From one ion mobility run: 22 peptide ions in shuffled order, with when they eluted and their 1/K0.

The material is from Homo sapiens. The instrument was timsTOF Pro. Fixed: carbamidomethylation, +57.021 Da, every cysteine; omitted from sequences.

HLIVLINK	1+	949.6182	40.5	1.247
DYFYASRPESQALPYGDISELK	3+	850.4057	73.0	0.992
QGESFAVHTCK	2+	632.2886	21.7	0.967
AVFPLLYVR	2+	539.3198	79.1	0.891
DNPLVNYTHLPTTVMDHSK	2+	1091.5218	64.9	1.227
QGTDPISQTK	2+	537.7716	20.3	0.866
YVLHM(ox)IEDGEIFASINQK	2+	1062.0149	93.0	1.206
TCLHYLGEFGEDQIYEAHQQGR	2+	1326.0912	56.4	1.339
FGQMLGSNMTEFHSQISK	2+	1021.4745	57.2	1.241
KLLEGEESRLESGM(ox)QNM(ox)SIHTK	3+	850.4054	38.7	1.091
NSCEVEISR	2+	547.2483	24.8	0.868
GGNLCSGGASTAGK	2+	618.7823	15.1	0.913
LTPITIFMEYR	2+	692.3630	88.4	0.972
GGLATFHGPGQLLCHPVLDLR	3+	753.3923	72.1	1.012
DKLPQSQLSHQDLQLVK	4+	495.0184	45.8	0.788
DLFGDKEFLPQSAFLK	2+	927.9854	85.5	1.187
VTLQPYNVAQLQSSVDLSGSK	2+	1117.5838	73.5	1.257
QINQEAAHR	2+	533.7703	0.8	0.845
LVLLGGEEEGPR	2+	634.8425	52.0	0.969
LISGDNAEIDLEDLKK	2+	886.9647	56.9	1.137
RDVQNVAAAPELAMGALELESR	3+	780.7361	77.6	1.104
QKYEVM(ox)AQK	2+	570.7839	10.0	0.883